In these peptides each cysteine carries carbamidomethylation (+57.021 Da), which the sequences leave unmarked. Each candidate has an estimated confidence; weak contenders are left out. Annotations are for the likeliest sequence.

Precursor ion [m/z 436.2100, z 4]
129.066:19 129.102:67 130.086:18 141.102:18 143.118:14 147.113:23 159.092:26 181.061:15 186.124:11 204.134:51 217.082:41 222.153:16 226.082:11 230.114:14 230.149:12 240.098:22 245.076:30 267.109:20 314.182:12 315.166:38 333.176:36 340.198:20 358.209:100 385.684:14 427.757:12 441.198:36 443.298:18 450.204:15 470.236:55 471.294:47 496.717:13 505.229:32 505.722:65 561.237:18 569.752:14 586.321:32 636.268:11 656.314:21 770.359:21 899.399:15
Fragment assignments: 129.066 [int(AG)], 129.102 [y1-H2O], 130.086 [y1-NH3], 147.113 [y1], 159.092 [immonium W], 186.124 [y2-H2O], 204.134 [y2], 217.082 [int(DE-CO)], 230.114 [int(TAG)], 230.149 [b2], 245.076 [int(DE)], 267.109 [int(HE)], 315.166 [y3-H2O], 333.176 [y3], 340.198 [b4-H2O], 358.209 [b4], 385.684 [y6^2], 441.198 [y7-H2O^2], 443.298 [a5], 450.204 [y7^2], 470.236 [y4], 471.294 [b5], 505.229 [y8-H2O^2], 505.722 [y8-NH3^2], 569.752 [y9-H2O^2], 586.321 [b6], 636.268 [y10^2], 656.314 [y5], 770.359 [y6], 899.399 [y7]
Match: KTAGIDEQENWHEGK (0.99)
Modified residues: none
Chemical formula: C74H112N22O27
Cleavages seen: 11 of 14
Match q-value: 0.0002
Source protein: Cytosol aminopeptidase (LAP3, P00727)
Taxon: Bos taurus
Precursor neutral mass: 1740.811 Da

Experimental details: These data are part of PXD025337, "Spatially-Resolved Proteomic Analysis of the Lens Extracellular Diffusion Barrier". The sample is from Bos taurus. Proteins were cut into peptides with trypsin. Peptides were fragmented with HCD and the spectra were recorded on Q Exactive Plus.